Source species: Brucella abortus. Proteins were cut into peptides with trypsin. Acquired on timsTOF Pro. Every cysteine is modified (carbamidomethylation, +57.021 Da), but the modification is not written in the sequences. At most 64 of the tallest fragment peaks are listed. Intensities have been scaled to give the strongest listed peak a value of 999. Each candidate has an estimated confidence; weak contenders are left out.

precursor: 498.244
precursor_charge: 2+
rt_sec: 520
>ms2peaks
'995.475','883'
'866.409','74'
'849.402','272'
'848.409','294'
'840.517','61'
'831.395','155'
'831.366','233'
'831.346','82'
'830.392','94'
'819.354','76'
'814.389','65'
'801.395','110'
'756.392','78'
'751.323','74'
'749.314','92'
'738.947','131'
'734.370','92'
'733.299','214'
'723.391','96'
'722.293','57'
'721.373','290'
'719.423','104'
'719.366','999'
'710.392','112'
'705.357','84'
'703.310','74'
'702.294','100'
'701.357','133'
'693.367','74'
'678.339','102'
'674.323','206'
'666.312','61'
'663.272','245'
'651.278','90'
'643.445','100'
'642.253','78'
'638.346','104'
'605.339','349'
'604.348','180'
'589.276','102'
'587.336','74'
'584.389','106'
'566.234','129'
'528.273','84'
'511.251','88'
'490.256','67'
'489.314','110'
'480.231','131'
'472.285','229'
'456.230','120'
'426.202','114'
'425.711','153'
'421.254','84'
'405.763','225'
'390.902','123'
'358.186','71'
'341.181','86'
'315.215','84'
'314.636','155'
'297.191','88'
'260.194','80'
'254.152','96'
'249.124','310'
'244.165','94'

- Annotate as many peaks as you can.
  489.31 = y4, 719.37 = y6 +DD, 848.41 = y7 +E, 663.27 = b5, 472.29 = y4-NH3, 701.36 = y6-H2O, 830.39 = y7-H2O, 831.37 = b7-H2O, 249.12 = a2, 995.48 = precursor

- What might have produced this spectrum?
  FEDDRSVK [confident]

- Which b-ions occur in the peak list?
  b5.

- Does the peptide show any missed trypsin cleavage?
  No cut occurred after R5, so the count is 1.

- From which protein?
  Aconitate hydratase (acnA, Q57FS8), residues 53 to 60.